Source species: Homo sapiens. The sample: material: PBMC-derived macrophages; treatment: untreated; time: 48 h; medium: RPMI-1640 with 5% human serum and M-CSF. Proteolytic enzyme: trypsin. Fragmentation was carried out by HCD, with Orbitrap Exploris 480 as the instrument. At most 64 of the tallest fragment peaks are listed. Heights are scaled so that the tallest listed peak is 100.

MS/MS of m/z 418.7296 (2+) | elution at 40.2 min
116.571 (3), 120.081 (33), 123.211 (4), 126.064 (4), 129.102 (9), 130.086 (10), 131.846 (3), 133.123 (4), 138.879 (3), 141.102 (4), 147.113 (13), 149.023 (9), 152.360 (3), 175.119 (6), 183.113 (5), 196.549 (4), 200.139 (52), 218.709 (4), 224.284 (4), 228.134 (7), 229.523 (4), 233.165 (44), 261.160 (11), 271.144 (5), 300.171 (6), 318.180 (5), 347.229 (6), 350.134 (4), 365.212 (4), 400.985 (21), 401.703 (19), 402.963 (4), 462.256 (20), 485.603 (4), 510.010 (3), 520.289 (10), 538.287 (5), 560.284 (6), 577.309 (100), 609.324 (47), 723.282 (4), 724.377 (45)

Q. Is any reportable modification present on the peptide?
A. No, none.

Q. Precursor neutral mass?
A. Applying (m/z − 1.00728) × 2 yields 835.445 Da.

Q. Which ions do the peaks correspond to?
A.
mz,ion
147.113,y1
347.229,y3
462.256,y4
609.324,y5
228.134,b2
129.102,y1-H2O
130.086,y1-NH3
200.139,a2
350.134,internal FDS
120.081,immonium F

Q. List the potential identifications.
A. NLFDSIK
Estimated confidence: good
Next best: none close

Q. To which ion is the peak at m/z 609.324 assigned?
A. At m/z 609.324 the ion is y5, which denotes the last 5 residues (FDSIK), charge 1+.